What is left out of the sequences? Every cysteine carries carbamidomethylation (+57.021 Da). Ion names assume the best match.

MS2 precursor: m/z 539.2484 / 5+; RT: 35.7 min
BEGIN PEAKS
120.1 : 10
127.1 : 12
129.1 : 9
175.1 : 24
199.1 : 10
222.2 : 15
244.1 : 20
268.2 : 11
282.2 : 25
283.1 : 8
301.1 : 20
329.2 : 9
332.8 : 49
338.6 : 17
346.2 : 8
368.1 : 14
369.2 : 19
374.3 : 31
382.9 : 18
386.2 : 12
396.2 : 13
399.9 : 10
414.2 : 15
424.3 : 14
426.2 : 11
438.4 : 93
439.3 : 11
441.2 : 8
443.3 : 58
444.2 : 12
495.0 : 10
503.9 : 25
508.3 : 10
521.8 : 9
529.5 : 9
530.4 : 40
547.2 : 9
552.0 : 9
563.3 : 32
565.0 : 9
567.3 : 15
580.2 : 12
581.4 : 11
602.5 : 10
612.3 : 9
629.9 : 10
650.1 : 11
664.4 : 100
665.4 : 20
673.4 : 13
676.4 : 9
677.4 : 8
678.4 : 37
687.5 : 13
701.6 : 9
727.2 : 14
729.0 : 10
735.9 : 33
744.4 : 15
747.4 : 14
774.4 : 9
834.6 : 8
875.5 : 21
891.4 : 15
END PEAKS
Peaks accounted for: y1 +R 175.1, y3 +NG 346.2, y4 +P 443.3, y4++ 222.2, y6 +TE 673.4, y7 +A 744.4, y8 +F 891.4, y12++ 687.5, y13++ +P 735.9, b4 426.2, b5 +H 563.3, b5++ 282.2, b6 +I 676.4, b7 +A 747.4, b7++ 374.3, b8 +Q 875.5, b8++ 438.4, b9++ +M 503.9, y3-NH3 329.2, y12-H2O++ 678.4, imm F 120.1, y4 M+1 444.2
First choice: TRPAHIAQMSEPDDDHFATEPNGR
ID confidence: high, 99%
Mods: none
Elemental formula: C112H170N36O40S
Monoisotopic mass: 2691.2096 Da
Precursor mass error: -1.5 ppm
Matched intensity: 45%
Bonds covered: 14 of 23
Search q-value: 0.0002
Protein match: Polyphosphate kinase (ppk, A0ABU5LLJ1)

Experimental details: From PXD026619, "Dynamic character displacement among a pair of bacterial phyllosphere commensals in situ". Species listed for the study: Rhizobium sp. Leaf68 and Sphingomonas sp. Leaf257. Proteolysis was carried out with trypsin. The instrument was Orbitrap Fusion, and the fragmentation method was HCD. Fragment m/z values are accurate only to about 0.5.